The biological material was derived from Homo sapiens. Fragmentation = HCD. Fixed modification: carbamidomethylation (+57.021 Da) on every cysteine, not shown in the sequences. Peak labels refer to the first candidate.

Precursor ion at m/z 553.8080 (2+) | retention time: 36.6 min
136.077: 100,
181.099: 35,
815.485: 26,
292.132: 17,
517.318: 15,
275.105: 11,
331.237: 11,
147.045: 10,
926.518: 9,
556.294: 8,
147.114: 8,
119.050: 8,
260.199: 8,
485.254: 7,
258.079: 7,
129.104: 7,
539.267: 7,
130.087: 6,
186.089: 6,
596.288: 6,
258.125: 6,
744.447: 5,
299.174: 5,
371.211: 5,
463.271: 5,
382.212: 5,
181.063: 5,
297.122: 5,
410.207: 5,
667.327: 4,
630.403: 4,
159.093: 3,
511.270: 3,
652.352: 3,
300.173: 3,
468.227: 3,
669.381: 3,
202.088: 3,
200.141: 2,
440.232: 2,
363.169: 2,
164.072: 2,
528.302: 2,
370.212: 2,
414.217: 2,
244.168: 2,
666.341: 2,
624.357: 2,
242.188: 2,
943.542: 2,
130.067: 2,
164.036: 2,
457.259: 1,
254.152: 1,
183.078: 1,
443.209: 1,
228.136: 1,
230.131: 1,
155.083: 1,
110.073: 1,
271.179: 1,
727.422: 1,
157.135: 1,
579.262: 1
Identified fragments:
y(1) +K	147.114
y(2) +L	260.199
y(3) +A	331.237
y(4) +W	517.318
y(5) +I	630.403
y(6) +N	744.447
y(7) +A	815.485
y(8) +Q	943.542
b(2) +YQ	292.132
b(3) +A	363.169
y(1)-H2O	129.104
y(1)-NH3	130.087
y(2)-H2O	242.188
y(6)-NH3	727.422
y(8)-NH3	926.518
b(2)-NH3	275.105
internal AN	186.089
internal NI-CO	200.141
internal NI	228.136
internal WA-CO	230.131
internal WA	258.125
internal ANI	299.174
internal IW	300.173
internal IWA	371.211
internal NIW	414.217
internal ANIW	485.254
Imm-Y	136.077
Imm-W	159.093
Sequences that fit: {"YQANIWALK": "very strong, 99%"}
PTMs: none
Chemical formula: C53H79N13O13
Theoretical neutral mass: 1105.5920 Da
Precursor mass error: +8.5 ppm
Matched intensity: 64%
Cleavages seen: 8 of 8
Protein match: S-methyl-5'-thioadenosine phosphorylase (MTAP, Q13126)
Position in protein: 74-82
Taxon: Homo sapiens
Order taken from the database: none